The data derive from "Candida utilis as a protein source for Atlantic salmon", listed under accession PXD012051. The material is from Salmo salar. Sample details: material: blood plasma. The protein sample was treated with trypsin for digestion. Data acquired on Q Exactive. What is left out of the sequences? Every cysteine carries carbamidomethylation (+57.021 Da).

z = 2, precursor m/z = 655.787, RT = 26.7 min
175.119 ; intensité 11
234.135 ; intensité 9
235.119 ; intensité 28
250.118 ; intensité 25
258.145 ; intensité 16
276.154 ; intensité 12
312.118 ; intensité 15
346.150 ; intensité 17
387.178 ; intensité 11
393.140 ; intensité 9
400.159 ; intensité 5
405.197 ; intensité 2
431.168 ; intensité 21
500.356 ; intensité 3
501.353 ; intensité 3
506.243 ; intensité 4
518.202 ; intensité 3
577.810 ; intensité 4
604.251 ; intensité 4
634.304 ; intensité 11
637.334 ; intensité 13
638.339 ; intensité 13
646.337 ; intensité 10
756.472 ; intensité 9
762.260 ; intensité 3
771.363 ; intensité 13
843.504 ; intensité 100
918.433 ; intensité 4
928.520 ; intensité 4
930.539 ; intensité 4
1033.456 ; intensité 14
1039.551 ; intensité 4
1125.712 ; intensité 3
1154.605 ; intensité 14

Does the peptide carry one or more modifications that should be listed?
No, there is none to report.

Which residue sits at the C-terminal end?
Lysine, written K.

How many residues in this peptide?
The peptide has 10 residues.

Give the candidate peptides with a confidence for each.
{"NYDFHQTEEK": "99%"}

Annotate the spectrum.
a2 = 250.118, y2-18 = 258.145, y8 = 1033.456, y6 = 771.363, y2 = 276.154, y5 = 634.304, b3 = 393.140, int. DFH = 400.159, y4 = 506.243, y7 = 918.433, y3 = 405.197

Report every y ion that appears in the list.
y2, y3, y4, y5, y6, y7 and y8.

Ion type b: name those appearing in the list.
b3.

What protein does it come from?
Complement component C7 (CO7, B5X0R1), residues 229 to 238.